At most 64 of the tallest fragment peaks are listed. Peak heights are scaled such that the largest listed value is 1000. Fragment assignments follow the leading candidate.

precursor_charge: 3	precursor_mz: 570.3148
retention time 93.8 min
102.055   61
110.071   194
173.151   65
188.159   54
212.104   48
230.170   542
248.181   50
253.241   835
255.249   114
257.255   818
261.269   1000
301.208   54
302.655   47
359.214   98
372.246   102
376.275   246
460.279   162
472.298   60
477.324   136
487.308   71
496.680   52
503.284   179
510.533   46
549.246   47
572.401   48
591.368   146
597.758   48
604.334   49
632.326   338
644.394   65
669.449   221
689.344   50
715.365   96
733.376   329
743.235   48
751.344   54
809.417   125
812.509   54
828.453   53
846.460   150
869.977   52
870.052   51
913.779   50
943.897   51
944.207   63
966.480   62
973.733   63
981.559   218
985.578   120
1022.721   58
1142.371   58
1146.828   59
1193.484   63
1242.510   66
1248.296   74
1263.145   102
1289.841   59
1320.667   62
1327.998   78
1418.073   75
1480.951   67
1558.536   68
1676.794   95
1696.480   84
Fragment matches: 102.055 imm(E), 230.170 tag ion, 301.208 b1, 372.246 b2, 376.275 y1, 487.308 y2-NH3, 503.284 b3, 591.368 y3, 604.334 a4, 632.326 b4, 644.394 y4-H2O, 715.365 b5-H2O, 733.376 b5, 828.453 b6-H2O, 846.460 b6, 1320.667 y10-NH3
Sequences that fit: {"[TMT6plex]-AAMETINSASQK[TMT6plex]": 0.50, "[TMT6plex]-AAMETLNSASQK[TMT6plex]": 0.50}
Measured neutral mass: 1707.923 Da

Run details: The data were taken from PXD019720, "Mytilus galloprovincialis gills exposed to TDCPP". Sampled organism(s): Mytilus galloprovincialis. Sample details: run type: fraction series; material: gills; mixed conditions: control, solvent control (acetone) and TDCPP 10 µg/L at 7 and 28 days; extract: high pH reversed-phase peptide fraction; fraction: fraction 5. The protease here was trypsin. Which instrument? LTQ Orbitrap Elite.